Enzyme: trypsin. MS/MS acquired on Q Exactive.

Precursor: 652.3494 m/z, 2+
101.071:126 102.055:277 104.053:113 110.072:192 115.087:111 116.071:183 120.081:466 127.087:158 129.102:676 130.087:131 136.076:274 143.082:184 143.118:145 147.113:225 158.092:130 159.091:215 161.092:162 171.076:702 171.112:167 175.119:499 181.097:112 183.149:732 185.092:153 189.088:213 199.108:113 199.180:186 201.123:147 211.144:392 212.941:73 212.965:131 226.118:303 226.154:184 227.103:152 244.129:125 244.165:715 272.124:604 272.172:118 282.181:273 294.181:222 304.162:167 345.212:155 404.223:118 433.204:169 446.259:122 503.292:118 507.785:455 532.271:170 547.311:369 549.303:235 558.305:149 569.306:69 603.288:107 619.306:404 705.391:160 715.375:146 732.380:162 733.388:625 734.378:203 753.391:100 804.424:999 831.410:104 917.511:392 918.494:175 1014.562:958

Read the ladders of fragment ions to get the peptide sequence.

Given a precursor m/z of 652.3494 and a charge of 2+, the neutral mass equals 1302.684 Da.

Reading from the C-terminal end, the y series starts at water plus a proton (19.018):
y1 147.113: +128.095 = K
y2 244.165: +97.052 = P
y3 345.212: +101.047 = T
y4 446.259: +101.047 = T
y5 547.311: +101.052 = T
y6 733.388: +186.077 = W
y7 804.424: +71.036 = A
y8 917.511: +113.087 = L/I
y9 1014.562: +97.051 = P
Step from the last y ion to MH+: 289.13 = residues left unassigned

These singly charged ions give only part of the sequence: <gap 289.13>PLAWTTTPK. L stands for leucine or isoleucine, which have the same mass.

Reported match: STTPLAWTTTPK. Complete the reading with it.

STT weighs 289.127, for the gap of 289.13.
The whole peptide comes to 1302.682 Da, against 1302.684 measured.

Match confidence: very strong
Fragment annotation:
| m/z | ion |
|---|---|
| 147.11 | y1 |
| 244.17 | y2 |
| 345.21 | y3 |
| 446.26 | y4 |
| 547.31 | y5 |
| 733.39 | y6 |
| 804.42 | y7 |
| 917.51 | y8 |
| 1014.56 | y9 |
| 507.79 | y9²⁺ |
| 558.31 | y10²⁺ |
| 189.09 | b2 |
| 129.10 | y1-H2O |
| 130.09 | y1-NH3 |
| 226.15 | y2-H2O |
| 715.38 | y6-H2O |
| 549.30 | y10-H2O²⁺ |
| 171.08 | b2-H2O |
| 272.12 | b3-H2O |
| 161.09 | a2 |
| 171.11 | internal TP-CO |
| 181.10 | internal TP-H2O |
| 183.15 | internal PL-CO |
| 199.11 | internal TP |
| 211.14 | internal PL |
| 282.18 | internal PLA |
| 569.31 | internal PLAWT |
| 159.09 | imm. W |